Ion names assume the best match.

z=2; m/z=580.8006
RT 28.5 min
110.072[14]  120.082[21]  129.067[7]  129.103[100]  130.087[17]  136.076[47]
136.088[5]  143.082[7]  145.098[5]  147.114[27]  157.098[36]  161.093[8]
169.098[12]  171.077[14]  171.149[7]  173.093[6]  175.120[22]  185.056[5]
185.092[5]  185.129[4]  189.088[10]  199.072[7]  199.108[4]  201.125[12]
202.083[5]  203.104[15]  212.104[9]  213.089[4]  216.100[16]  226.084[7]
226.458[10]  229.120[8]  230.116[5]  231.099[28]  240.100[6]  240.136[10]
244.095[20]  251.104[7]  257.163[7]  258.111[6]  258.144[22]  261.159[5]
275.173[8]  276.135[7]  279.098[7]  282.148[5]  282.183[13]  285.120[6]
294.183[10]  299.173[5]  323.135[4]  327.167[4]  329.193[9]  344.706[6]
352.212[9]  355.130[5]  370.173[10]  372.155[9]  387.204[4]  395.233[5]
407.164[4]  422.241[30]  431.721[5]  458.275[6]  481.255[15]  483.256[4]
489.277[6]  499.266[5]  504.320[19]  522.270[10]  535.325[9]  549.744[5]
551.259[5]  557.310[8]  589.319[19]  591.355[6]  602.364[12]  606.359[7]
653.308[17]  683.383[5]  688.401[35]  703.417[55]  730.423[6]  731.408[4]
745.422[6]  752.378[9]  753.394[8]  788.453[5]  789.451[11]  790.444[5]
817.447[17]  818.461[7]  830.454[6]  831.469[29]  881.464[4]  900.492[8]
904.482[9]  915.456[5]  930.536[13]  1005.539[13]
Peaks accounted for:
mz,ion
147.114,y1
294.183,y2
504.320,y4
591.355,y5
688.401,y6
344.706,y6^2
789.451,y7
395.233,y7^2
244.095,b2
372.155,b3
129.103,y1-H2O
130.087,y1-NH3
900.492,y8-NH3
226.084,b2-H2O
355.130,b3-NH3
216.100,a2
120.082,immonium F
Peptide candidates: {"NEQTPSPIFK": 0.99}
PTMs: none
Formula: C52H81N13O17
Monoisotopic mass: 1159.5873 Da
Mass error: -0.6 ppm
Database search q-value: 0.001
Observed mass: 1159.587 Da
Likely also present: GVTSNPAIFQK (2+, m/z 581.32): b2 157.098, b3 258.144, y2 275.173, y3 422.241, y4 535.325, y6 703.417, y9 1005.539

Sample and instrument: Protease used: trypsin. Spectra were acquired by HCD fragmentation.